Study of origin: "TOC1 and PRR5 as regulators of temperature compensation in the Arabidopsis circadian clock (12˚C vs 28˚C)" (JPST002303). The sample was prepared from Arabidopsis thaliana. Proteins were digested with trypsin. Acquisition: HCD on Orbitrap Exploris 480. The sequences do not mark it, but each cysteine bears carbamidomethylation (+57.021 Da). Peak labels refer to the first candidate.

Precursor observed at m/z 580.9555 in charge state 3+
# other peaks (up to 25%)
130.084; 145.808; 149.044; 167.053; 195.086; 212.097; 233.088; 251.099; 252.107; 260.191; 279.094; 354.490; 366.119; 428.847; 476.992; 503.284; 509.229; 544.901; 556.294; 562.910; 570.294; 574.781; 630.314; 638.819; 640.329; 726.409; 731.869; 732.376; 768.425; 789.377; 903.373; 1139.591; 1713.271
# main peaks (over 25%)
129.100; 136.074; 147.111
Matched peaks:
| m/z | ion |
|---|---|
| 147.111 | y1 +K |
| 260.191 | y2 +L |
| 503.284 | y4 +NE |
| 640.329 | y5 +H |
| 768.425 | y6 +K |
| 1139.591 | y9 +GQW |
| 570.294 | y9++ |
| 638.819 | y10++ +H |
| 731.869 | y12++ +SV |
| 789.377 | y13++ +D |
| 279.094 | b2 +YD |
| 366.119 | b3 +S |
| 129.100 | y1-H2O |
| 130.084 | y1-NH3 |
| 630.314 | y10-NH3++ |
| 251.099 | a2 |
| 195.086 | int HG |
| 252.107 | int HN |
| 136.074 | Imm-Y |
| 732.376 | y12++ isotope |
Leading candidate: YDSVHGQWKHNELK, probability 99%
Chemical formula: C78H113N23O23
Theoretical neutral mass: 1739.8380 Da
Precursor mass error: +3.8 ppm
Bond coverage: 10 of 13